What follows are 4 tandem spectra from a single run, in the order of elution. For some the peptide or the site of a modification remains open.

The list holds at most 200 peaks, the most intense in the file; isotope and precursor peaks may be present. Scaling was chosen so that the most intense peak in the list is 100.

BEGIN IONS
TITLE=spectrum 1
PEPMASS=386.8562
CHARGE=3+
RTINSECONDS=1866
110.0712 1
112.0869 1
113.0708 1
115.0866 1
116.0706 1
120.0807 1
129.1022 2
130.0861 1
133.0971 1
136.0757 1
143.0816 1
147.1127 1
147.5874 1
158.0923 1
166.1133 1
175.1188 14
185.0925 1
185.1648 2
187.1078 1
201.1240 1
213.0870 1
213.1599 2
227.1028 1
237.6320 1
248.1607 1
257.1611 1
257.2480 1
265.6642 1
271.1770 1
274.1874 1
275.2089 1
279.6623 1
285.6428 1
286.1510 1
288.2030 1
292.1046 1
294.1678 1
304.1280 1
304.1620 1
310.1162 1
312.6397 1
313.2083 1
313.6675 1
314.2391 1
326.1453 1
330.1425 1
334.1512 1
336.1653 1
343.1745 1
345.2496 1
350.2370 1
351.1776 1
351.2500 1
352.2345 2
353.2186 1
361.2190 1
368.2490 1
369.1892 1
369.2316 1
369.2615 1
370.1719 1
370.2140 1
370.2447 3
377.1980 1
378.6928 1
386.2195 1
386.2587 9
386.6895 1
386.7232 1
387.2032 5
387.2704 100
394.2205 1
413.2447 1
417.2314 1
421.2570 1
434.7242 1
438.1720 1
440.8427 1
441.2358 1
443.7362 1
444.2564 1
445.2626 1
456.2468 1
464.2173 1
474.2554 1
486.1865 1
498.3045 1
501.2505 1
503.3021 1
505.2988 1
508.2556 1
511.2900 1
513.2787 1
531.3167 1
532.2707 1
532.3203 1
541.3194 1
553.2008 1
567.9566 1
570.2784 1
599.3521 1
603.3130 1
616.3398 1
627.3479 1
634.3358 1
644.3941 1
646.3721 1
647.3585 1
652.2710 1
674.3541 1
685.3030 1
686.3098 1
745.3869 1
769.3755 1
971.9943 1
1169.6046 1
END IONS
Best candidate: no confident match

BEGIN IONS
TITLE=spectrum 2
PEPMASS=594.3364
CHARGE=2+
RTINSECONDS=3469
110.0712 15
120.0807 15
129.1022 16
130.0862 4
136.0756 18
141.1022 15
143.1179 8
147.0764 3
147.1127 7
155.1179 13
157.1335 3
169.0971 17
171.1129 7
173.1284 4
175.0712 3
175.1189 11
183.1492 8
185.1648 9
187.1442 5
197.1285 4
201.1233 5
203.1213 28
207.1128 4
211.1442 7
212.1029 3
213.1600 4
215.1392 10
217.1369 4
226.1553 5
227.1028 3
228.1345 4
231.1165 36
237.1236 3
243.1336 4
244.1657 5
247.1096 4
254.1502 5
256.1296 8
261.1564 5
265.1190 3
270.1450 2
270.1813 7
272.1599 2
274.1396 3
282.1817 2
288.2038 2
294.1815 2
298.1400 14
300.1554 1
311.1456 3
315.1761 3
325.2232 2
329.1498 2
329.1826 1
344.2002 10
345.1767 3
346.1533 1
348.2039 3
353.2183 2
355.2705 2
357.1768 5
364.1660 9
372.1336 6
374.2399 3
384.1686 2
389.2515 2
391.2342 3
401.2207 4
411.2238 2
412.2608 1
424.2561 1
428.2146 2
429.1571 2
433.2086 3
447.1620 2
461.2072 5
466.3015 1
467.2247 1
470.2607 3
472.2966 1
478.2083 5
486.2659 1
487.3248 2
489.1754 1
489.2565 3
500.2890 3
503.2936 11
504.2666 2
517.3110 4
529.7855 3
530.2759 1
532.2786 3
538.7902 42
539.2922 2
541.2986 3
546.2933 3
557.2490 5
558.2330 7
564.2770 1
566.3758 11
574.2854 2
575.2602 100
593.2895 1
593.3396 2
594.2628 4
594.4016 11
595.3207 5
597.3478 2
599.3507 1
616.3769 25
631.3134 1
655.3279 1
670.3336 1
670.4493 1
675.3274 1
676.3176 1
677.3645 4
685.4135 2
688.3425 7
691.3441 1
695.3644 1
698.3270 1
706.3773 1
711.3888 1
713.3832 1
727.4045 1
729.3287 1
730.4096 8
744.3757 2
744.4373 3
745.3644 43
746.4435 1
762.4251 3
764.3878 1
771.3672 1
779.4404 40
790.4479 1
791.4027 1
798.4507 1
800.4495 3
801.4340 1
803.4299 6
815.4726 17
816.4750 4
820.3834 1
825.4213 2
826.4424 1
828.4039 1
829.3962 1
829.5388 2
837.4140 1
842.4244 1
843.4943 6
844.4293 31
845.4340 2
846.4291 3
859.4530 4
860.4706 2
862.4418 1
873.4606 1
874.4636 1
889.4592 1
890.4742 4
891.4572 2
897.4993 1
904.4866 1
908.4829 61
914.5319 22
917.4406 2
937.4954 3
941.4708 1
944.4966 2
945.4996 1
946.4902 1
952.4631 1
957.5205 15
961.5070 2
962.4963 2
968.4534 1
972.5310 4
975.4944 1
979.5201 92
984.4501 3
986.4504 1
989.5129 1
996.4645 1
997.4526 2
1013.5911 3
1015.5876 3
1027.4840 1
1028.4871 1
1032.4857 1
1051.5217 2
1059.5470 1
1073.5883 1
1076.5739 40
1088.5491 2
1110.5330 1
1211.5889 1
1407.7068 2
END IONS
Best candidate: SSVALNELINK
Match confidence: probable, 90%
Bond coverage: 8 of 10
Marked peaks: y1-H2O 129.1022, y1-NH3 130.0862, a2 147.0764, y1 147.1127, b2 175.0712, b3-H2O 256.1296, y2 261.1564, b3 274.1396, b4 345.1767, y3 374.2399, y4 487.3248, y6-NH3 713.3832, y6 730.4096, y7 843.4943, y8-NH3 897.4993, y8 914.5319, y9 1013.5911
Probably mixed in: IPAEYLNTLR (2+, m/z 595.33): y1 175.1189, b2 211.1442, b3 282.1817, y2 288.2038, y3 389.2515, b4 411.2238, y4 503.2936, b5 574.2854, y5 616.3769, y6 779.4404, y7 908.4829, y8 979.5201, y9 1076.5739

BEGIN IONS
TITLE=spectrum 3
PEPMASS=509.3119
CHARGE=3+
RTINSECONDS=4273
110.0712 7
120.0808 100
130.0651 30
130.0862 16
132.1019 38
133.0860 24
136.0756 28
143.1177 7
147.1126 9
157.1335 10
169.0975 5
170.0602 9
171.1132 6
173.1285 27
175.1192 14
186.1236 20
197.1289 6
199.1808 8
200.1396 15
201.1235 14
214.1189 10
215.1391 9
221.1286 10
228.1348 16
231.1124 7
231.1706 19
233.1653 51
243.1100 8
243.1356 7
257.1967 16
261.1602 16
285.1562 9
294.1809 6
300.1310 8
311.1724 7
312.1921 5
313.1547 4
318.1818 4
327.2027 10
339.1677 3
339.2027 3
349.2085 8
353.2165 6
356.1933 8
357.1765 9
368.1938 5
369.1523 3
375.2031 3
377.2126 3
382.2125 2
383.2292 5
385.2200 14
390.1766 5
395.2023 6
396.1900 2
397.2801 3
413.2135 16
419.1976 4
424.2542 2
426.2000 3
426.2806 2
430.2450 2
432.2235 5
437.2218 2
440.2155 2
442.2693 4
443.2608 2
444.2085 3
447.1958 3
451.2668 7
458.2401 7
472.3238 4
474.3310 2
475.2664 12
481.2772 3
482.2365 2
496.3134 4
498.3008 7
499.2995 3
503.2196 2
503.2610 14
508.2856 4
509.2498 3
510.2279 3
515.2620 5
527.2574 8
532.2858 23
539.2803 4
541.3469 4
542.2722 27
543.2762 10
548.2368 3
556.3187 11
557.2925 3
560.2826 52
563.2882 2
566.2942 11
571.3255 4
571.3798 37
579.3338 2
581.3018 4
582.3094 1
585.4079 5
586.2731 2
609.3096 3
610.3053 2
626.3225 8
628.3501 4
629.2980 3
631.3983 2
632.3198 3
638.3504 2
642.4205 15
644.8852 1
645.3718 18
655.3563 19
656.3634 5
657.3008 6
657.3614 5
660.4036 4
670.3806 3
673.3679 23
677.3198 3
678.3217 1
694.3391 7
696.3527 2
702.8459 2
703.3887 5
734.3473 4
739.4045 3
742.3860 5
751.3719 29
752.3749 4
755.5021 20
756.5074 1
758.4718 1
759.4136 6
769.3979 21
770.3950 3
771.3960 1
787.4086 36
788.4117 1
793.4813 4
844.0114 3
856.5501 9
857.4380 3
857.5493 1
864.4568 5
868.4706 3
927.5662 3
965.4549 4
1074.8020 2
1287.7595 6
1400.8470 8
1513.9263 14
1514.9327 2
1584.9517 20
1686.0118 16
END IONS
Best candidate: TVLENLTLAPTLIK
Match confidence: probable, 90%
Bond coverage: 8 of 13
Marked peaks: y1-NH3 130.0862, y1 147.1126, a2 173.1285, b2 201.1235, y4 474.3310, b5-H2O 539.2803, b5 557.2925, y5 571.3798, y6 642.4205, b6 670.3806, y7 755.5021, y7 isotope 756.5074, y8 856.5501, y8 isotope 857.5493

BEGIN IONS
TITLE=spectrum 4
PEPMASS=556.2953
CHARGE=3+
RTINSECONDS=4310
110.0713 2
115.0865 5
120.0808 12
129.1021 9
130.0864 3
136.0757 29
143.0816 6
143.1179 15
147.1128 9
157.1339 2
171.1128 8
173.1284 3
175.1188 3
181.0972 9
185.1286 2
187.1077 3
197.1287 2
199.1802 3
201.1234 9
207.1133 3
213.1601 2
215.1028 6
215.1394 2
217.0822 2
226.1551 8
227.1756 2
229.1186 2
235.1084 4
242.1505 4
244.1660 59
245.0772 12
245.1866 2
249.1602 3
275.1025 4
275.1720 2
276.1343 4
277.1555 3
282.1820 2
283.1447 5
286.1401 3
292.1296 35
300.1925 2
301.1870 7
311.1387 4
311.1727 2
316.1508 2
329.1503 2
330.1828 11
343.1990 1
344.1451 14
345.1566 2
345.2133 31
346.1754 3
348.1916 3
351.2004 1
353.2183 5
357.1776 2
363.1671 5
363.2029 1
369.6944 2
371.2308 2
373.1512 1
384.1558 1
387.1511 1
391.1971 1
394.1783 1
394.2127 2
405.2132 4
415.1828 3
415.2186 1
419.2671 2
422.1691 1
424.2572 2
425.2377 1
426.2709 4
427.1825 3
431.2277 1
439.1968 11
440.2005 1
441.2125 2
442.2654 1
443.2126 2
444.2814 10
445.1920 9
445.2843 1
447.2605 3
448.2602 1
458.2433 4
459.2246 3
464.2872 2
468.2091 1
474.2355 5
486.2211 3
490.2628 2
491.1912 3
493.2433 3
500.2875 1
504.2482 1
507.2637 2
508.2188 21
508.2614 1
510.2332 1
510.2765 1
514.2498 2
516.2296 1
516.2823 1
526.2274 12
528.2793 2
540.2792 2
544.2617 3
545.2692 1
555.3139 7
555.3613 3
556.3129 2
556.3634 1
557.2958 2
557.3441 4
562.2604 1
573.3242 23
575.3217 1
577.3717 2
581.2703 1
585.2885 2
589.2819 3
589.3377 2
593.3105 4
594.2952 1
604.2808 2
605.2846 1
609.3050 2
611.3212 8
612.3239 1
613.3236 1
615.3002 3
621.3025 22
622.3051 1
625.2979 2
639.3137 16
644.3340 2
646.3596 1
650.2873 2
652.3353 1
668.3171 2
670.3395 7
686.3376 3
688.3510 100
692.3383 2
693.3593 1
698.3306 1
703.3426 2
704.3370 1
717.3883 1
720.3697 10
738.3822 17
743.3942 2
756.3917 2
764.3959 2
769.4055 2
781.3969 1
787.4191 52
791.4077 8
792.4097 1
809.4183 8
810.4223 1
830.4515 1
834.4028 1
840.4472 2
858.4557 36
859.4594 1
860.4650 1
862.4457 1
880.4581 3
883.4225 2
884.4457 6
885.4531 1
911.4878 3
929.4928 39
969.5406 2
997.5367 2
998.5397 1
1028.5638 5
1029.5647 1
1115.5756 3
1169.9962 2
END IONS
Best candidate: YQFSIVAAVDEVTPK
Match confidence: secure, 99%
Bond coverage: 13 of 14
Marked peaks: internal-AA-CO 115.0865, imm F 120.0808, y1-H2O 129.1021, y1-NH3 130.0864, imm Y 136.0757, internal-AA 143.0816, internal-VA-CO 143.1179, y1 147.1128, internal-VA 171.1128, internal-SI-CO 173.1284, internal-VD-CO 187.1077, internal-SI 201.1234, internal-FS-CO 207.1133, internal-IV 213.1601, internal-VD 215.1028, internal-DE-CO 217.0822, y2-H2O 226.1551, internal-EV 229.1186, internal-FS 235.1084, internal-VAA 242.1505, y2 244.1660, internal-DE 245.0772, b2-NH3 275.1025, internal-QF 276.1343, internal-SIV-H2O 282.1820, internal-AVD 286.1401, b2 292.1296, internal-SIV 300.1925, internal-FSI-H2O 330.1828, internal-VDE 344.1451, internal-QFS-H2O 345.1566, y3 345.2133, internal-FSI 348.1916, internal-AAVD 357.1776, internal-QFS 363.1671, internal-SIVA 371.2308, y7^2 394.2127, internal-AVDE 415.1828, b3-NH3 422.1691, y4-H2O 426.2709, b3 439.1968, b3 isotope 440.2005, internal-VDEV 443.2126, y4 444.2814, internal-DEVT 445.1920, y4 isotope 445.2843, internal-FSIV 447.2605, internal-FSIV isotope 448.2602, b4-H2O 508.2188, b4 526.2274, y5 573.3242, a5 611.3212, a5 isotope 612.3239, b5-H2O 621.3025, b5-H2O isotope 622.3051, b5 639.3137, y6-H2O 670.3395, y6 688.3510, b6-H2O 720.3697, b6 738.3822, y14-H2O^2 743.3942, y7-H2O 769.4055, y7 787.4191, b7-H2O 791.4077, b7-H2O isotope 792.4097, b7 809.4183, b7 isotope 810.4223, y8-H2O 840.4472, y8 858.4557, y8 isotope 859.4594, y8 2nd isotope 860.4650, b8-H2O 862.4457, b8 880.4581, y9-H2O 911.4878, y9 929.4928, y10 1028.5638, y10 isotope 1029.5647

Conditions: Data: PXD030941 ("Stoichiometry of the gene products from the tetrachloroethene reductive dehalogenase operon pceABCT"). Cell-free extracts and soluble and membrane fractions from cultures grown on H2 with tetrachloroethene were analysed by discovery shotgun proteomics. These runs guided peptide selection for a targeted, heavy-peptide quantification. Cleaved with trypsin. The instrument was Orbitrap Exploris 480.